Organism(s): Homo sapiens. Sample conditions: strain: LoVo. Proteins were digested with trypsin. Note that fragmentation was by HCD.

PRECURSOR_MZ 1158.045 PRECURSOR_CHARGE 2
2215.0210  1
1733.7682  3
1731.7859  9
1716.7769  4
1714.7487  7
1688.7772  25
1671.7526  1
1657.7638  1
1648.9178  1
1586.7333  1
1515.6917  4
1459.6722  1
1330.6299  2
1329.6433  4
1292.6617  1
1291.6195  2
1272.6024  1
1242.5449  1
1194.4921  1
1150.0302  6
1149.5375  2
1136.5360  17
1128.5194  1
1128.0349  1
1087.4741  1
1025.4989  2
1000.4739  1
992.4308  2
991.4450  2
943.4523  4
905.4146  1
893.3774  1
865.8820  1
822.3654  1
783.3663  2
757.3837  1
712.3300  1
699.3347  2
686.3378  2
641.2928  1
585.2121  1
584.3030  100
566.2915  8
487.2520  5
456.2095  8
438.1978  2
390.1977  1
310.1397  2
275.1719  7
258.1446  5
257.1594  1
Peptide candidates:
1. [+43.0058]-KNDKEAAGEGPALYEDPPDQK	near certain
Modified residues: carbamylation on the N-terminus
Formula: C98H151N27O38
Calculated mass: 2314.0713 Da
Explained intensity: 64%
Protein match: DNA repair nuclease/redox regulator APEX1 (APEX1, P27695)
Protein's organism: Homo sapiens
Precursor neutral mass: 2314.075 Da
Interpreted peaks: y2 275.1719, y3 390.1977, y4 487.2520, y5 584.3030, y6 699.3347, y8 991.4450, y11 1272.6024, y12 1329.6433, y14 1515.6917, y15 1586.7333, y16 1657.7638, b16 1731.7859, y2-H2O 257.1594, y2-NH3 258.1446, y5-H2O 566.2915, y9-NH3 1087.4741, b5-NH3 641.2928, b6-NH3 712.3300, b7-NH3 783.3663, b16-NH3 1714.7487, p-NH3^2 1149.5375, DPP internal 310.1397, PPDQ internal 438.1978